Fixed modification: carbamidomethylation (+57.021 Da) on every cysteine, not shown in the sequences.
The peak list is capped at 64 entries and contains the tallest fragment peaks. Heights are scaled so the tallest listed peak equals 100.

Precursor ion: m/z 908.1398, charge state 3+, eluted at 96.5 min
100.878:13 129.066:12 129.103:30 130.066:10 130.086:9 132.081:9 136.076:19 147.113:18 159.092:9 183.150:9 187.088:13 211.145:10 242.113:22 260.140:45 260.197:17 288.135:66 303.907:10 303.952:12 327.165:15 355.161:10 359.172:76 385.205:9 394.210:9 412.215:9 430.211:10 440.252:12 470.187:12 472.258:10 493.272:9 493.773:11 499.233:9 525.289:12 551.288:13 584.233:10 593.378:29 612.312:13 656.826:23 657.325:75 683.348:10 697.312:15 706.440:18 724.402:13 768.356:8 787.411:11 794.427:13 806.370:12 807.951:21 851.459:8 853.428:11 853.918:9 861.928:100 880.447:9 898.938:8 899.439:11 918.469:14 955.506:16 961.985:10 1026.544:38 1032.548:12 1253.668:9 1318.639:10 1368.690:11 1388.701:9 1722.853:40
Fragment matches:
129.103: y1-H2O
130.086: y1-NH3
147.113: y1
159.092: Imm-W
183.150: internal IP-CO
211.145: internal IP
260.140: a2
260.197: y2
288.135: b2
355.161: internal PEQ
359.172: b3
470.187: internal PEQD
472.258: b4
584.233: internal PEQDN
593.378: y5
612.312: b6-H2O
683.348: b7-H2O
697.312: internal PEQDNI
861.928: y15(2+)
918.469: y16(2+)
955.506: y8
961.985: y17(2+)
1026.544: y9
1253.668: y11
1368.690: y12
1722.853: y15
Proposed peptide: TWALASAVSIPEQDNIACTTPHVLK
Match probability: 99%
Matched intensity: 55% | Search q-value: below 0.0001 | Organism: Mus musculus

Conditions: The sample analysed here came from Mus musculus. Sample conditions: genotype: wild type; health: healthy. Proteins were subjected to digestion with trypsin. Instrument: Q Exactive HF-X; fragmentation: HCD.